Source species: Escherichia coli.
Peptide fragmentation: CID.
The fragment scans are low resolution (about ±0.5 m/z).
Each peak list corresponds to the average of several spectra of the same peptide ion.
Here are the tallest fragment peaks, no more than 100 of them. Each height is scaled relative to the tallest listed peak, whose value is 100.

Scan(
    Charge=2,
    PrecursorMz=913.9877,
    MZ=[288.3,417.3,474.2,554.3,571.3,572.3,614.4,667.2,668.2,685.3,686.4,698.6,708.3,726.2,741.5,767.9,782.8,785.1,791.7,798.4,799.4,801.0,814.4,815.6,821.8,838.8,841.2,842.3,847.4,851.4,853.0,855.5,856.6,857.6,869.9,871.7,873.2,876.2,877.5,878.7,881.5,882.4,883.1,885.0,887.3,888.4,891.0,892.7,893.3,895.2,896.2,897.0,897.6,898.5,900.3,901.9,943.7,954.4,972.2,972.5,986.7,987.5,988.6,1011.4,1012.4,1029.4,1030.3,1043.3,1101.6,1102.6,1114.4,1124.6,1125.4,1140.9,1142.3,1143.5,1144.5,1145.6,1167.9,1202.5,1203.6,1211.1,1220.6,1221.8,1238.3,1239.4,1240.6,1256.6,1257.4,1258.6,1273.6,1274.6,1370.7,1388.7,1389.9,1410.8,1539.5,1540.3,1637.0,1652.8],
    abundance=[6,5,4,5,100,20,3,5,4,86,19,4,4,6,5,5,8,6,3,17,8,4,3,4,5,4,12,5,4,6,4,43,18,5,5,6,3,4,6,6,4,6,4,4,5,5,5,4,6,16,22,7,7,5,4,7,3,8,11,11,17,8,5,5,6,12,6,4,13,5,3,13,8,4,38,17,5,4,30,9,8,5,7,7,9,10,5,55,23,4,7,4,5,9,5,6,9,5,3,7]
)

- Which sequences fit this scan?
  LLIVDATDMGLNPGEIR
Assignment confidence: confident

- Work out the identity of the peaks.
  y2 (288.3) | y3 (417.3) | y4 (474.2) | y5 (571.3) | y5 13C (572.3) | y6-H2O (667.2) | y6 (685.3) | y6 13C (686.4) | b7-H2O (708.3) | y7 (798.4) | y7 13C (799.4) | b8 (841.2) | b8 13C (842.3) | y8 (855.5) | y8 13C (856.6) | b9-H2O (954.4) | b9 (972.5) | y9 (986.7) | b10-H2O (1011.4) | b10 (1029.4) | b10 13C (1030.3) | y10 (1101.6) | y10 13C (1102.6) | b11-H2O (1124.6) | b11-H2O 13C (1125.4) | b11 (1142.3) | b11 13C (1143.5) | y11 (1202.5) | y11 13C (1203.6) | b12-NH3 (1239.4) | b12-NH3 13C (1240.6) | b12 (1256.6) | b12 13C (1257.4) | y12 (1273.6) | y12 13C (1274.6) | y13-H2O (1370.7) | y13 (1388.7) | b14 (1410.8) | b15 (1539.5) | b15 13C (1540.3) | b16 (1652.8)